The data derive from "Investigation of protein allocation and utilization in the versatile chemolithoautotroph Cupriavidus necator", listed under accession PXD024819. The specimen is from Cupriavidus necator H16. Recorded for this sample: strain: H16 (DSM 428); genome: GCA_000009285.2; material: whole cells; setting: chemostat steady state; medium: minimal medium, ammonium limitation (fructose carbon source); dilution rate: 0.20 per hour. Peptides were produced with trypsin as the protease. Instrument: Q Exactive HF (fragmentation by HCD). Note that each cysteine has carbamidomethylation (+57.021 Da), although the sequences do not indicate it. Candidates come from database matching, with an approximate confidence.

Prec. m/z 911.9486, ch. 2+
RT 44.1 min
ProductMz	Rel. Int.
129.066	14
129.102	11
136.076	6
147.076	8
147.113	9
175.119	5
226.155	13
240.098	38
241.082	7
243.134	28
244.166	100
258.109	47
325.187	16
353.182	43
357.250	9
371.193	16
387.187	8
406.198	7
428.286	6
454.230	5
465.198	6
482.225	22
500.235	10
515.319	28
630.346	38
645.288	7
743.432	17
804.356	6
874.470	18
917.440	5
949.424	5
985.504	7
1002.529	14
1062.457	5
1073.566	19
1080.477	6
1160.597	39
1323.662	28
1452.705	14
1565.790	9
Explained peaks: {"147.113": "y1", "244.166": "y2", "357.250": "y3", "428.286": "y4", "515.319": "y5", "630.346": "y6", "743.432": "y7", "874.470": "y8", "1002.529": "y9", "1073.566": "y10", "1160.597": "y11", "1323.662": "y12", "1452.705": "y13", "1565.790": "y14", "258.109": "b2", "371.193": "b3", "500.235": "b4", "949.424": "b8", "129.102": "y1-H2O", "226.155": "y2-H2O", "985.504": "y9-NH3", "240.098": "b2-H2O", "241.082": "b2-NH3", "353.182": "b3-H2O", "482.225": "b4-H2O", "645.288": "b5-H2O", "1062.457": "b9-H2O", "243.134": "internal LE", "387.187": "internal IN[Deamidated]SA", "406.198": "internal LEY", "136.076": "Y immonium"}
What it could be:
  EQLEYSAQMIN[Deamidated]SAIPK [firm]
Mods: deamidation on N11
Elemental formula: C79H127N19O28S
Monoisotopic mass: 1821.8819 Da
Intensity explained: 90%
Backbone bonds with an ion: 14 of 15
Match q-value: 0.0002
Observed mass: 1821.883 Da
Order not fixed by the main ion series: E1-Q2